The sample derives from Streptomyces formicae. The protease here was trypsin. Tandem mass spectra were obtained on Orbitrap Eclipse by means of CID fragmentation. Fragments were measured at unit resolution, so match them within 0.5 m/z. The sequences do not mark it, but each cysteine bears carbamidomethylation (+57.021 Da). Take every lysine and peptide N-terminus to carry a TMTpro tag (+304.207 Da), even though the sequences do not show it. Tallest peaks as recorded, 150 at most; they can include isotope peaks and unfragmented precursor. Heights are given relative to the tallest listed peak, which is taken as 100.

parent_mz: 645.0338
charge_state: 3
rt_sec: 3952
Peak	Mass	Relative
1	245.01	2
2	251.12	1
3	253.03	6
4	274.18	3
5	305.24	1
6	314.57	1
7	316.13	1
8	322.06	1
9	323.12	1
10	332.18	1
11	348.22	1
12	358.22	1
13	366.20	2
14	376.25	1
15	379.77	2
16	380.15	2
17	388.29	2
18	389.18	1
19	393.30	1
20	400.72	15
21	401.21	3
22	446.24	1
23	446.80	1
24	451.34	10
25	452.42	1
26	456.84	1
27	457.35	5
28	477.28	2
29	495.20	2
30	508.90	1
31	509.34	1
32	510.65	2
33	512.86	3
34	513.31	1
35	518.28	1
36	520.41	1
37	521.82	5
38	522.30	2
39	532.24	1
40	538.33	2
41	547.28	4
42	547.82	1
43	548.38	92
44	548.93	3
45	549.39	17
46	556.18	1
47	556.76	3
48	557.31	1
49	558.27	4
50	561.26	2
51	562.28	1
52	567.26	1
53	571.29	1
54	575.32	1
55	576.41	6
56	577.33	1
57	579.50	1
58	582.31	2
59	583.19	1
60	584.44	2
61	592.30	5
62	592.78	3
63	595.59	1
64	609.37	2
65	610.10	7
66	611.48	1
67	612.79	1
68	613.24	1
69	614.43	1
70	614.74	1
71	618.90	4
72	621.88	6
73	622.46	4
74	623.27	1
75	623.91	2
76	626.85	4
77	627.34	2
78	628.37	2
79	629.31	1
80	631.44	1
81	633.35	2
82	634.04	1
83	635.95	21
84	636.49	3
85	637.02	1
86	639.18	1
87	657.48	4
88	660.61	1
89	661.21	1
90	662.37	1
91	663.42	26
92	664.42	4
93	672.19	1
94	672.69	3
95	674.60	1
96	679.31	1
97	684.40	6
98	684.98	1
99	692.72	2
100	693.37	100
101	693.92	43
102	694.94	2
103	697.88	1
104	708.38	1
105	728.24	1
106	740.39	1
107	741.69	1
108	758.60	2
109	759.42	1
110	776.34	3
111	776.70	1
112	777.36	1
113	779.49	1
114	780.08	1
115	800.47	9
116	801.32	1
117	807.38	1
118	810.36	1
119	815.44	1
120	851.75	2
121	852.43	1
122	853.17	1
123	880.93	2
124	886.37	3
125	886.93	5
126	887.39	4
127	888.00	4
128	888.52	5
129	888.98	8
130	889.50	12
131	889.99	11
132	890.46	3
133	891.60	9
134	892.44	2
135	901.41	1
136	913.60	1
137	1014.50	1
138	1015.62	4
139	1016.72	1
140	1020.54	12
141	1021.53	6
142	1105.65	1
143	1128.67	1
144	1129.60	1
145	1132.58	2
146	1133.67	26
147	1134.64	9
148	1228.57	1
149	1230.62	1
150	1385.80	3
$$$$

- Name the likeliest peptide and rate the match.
    ATVSLDELHDPK [0.99]

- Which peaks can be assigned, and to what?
  y1 +K 451.34; y2 +P 548.38; y4 +HD 800.47; y4 2+ 400.72; y5 2+ +L 457.35; y6 2+ +E 521.82; b3 +ATV 576.41; b6 +SLD 891.60; b7 +E 1020.54; b8 +L 1133.67; b10 +HD 1385.80; b10 2+ 693.37; b10-H2O 2+ 684.40; y8 2+ or b9 2+ 635.95; y3 or b4 663.42; y1 M+1 452.42; b3 M+1 577.33; y4 M+1 801.32; b6 M+1 892.44; b7 M+1 1021.53; b8 M+1 1134.64

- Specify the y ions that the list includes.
  y1, y2, y4, y5 and y6.

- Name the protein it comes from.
  Preprotein translocase subunit SecA (KY5_3018, A0A291Q940), residues 183 to 194.

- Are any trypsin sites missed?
  No site was missed.

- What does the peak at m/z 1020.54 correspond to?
  The ion b7 gives the peak at m/z 1020.54; it corresponds to the first 7 residues (ATVSLDE), charge 1+.